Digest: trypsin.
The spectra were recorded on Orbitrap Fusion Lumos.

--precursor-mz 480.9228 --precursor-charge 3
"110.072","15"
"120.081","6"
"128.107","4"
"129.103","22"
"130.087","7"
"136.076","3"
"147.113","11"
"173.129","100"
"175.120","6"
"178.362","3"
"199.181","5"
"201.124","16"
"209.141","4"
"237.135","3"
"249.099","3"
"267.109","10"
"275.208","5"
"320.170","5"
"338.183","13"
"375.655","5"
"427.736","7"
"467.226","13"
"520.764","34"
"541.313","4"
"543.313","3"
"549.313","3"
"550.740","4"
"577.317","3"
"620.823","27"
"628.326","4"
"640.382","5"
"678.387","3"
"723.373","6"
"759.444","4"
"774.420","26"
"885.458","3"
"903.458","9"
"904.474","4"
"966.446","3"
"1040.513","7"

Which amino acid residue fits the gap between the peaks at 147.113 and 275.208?
The gap comes to 128.095. The residue that fits is lysine (K), residue mass 128.095.

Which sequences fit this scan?
SISIHEPQ(+0.98)C(+57.02)LKK 85%

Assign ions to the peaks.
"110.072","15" imm(H)
"120.081","6" unknown
"128.107","4" unknown
"129.103","22" y1-H2O
"130.087","7" y1-NH3
"136.076","3" unknown
"147.113","11" y1
"173.129","100" a2
"175.120","6" unknown
"178.362","3" unknown
"199.181","5" unknown
"201.124","16" b2
"209.141","4" unknown
"237.135","3" unknown
"249.099","3" internal-HE-H2O
"267.109","10" internal-HE
"275.208","5" y2
"320.170","5" internal-SIH-H2O
"338.183","13" internal-SIH
"375.655","5" unknown
"427.736","7" unknown
"467.226","13" internal-SIHE
"520.764","34" y8^2
"541.313","4" unknown
"543.313","3" unknown
"549.313","3" unknown
"550.740","4" unknown
"577.317","3" unknown
"620.823","27" y10^2
"628.326","4" unknown
"640.382","5" unknown
"678.387","3" unknown
"723.373","6" unknown
"759.444","4" unknown
"774.420","26" y6
"885.458","3" y7-H2O
"903.458","9" y7
"904.474","4" unknown
"966.446","3" unknown
"1040.513","7" y8

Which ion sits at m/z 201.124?
The ion observed at m/z 201.124 is b2. It represents the first 2 residues (SI), charge 1+.

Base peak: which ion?
The peak at m/z 173.129 belongs to a2, i.e. the first 2 residues (SI), charge 1+, minus CO.

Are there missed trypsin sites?
Yes, 1; the enzyme did not cut after K11.